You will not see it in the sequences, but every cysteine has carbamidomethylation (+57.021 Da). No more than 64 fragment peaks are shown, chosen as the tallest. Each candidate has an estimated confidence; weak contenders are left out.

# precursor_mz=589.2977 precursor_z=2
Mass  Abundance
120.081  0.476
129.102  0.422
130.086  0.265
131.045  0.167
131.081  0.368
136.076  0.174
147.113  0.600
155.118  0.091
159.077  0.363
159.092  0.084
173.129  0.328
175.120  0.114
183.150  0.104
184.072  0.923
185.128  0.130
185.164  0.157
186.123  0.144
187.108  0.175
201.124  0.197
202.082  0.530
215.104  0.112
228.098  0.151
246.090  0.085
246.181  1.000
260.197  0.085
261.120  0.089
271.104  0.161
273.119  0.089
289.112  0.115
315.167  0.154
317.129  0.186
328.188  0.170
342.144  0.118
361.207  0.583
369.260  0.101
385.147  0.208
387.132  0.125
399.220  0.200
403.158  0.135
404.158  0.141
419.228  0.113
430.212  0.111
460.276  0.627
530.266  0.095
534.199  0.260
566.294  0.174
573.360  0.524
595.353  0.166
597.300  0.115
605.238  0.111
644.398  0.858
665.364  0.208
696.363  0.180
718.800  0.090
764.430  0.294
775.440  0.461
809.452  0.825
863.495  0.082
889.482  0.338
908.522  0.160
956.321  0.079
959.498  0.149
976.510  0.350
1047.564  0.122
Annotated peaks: 147.11 y1+, 246.18 y2+, 361.21 y3+, 460.28 y4+, 573.36 y5+, 644.40 y6+, 775.44 y7+, 889.48 y8+, 976.51 y9+, 131.05 b1+, 202.08 b2+, 289.11 b3+, 403.16 b4+, 534.20 b5+, 605.24 b6+, 129.10 y1-H2O+, 130.09 y1-NH3+, 184.07 b2-H2O+, 271.10 b3-H2O+, 385.15 b4-H2O+, 261.12 a3+, 131.08 int(AS-CO), 159.08 int(AS), 185.13 int(AI), 187.11 int(VD-CO), 215.10 int(VD), 246.09 int(NM), 273.12 int(ASN), 317.13 int(NMA), 328.19 int(IVD), 399.22 int(AIVD), 404.16 int(ASNM), 430.21 int(NMAI)
Best match: [Carbamyl]-SASNMAIVDVK, very likely, 90%
Modifications: carbamylation on the N-terminus | Calculated mass: 1176.5809 Da | Error: -0.0 ppm | Intensity explained: 67% | Backbone bonds with an ion: 10 of 10 | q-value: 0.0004 | Protein: Alpha-2-macroglobulin (A2M, P01023) | Location: 1374-1384

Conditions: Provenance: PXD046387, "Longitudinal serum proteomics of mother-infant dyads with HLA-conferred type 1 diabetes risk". Species sampled: Homo sapiens. The sample: material: serum; clinical group: HLA-conferred type 1 diabetes risk; time: time of delivery. The enzyme used for digestion was trypsin. Mass spectrometer Q Exactive HF, fragmentation HCD.